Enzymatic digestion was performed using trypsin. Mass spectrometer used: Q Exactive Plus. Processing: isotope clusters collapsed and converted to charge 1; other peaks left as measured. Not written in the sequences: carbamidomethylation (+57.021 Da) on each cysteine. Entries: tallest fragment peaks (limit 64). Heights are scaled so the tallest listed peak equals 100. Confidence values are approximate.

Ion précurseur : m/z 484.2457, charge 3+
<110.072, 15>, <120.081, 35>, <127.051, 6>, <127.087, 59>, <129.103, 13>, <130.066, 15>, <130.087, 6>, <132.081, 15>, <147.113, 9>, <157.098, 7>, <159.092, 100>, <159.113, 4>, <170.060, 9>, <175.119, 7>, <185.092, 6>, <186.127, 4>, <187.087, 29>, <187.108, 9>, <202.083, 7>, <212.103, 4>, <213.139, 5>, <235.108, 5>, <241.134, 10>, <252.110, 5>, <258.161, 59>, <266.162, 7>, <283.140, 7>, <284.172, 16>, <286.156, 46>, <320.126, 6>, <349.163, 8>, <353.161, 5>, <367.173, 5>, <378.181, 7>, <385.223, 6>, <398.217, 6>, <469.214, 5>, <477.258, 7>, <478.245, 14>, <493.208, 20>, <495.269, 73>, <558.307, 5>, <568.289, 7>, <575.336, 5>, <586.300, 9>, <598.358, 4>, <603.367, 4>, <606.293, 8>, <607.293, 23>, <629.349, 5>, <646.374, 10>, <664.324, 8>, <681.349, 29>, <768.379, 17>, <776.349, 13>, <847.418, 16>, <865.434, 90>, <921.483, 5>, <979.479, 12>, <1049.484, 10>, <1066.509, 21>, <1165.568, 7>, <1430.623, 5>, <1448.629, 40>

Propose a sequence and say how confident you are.
VWVSNPSWPNHK (confidence 99%)

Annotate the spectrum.
147.11 [y1 +K]; 284.17 [y2 +H]; 398.22 [y3 +N]; 495.27 [y4 +P]; 681.35 [y5 +W]; 768.38 [y6 +S]; 865.43 [y7 +P]; 979.48 [y8 +N]; 1066.51 [y9 +S]; 1165.57 [y10 +V]; 286.16 [b2 +VW]; 385.22 [b3 +V]; 586.30 [b5 +SN]; 129.10 [y1-H2O]; 130.09 [y1-NH3]; 266.16 [y2-H2O]; 477.26 [y4-H2O]; 664.32 [y5-NH3]; 847.42 [y7-H2O]; 1049.48 [y9-NH3]; 568.29 [b5-H2O]; 258.16 [a2]; 558.31 [a5]; 478.25 [precursor-H2O(3+)]; 157.10 [int(PS-CO)]; 159.11 [int(VS-CO)]; 185.09 [int(PS)]; 187.11 [int(VS)]; 202.08 [int(SN)]; 212.10 [int(NP)]; 252.11 [int(NH)]; 349.16 [int(PNH)]; 110.07 [imm(H)]; 159.09 [imm(W)]

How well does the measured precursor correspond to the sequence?
The error is 0.0 ppm relative to the theoretical m/z of 484.2457.

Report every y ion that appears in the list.
y1, y2, y3, y4, y5, y6, y7, y8, y9 and y10.

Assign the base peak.
The peak at m/z 159.092 is assigned to imm(W), which represents the immonium ion of tryptophan.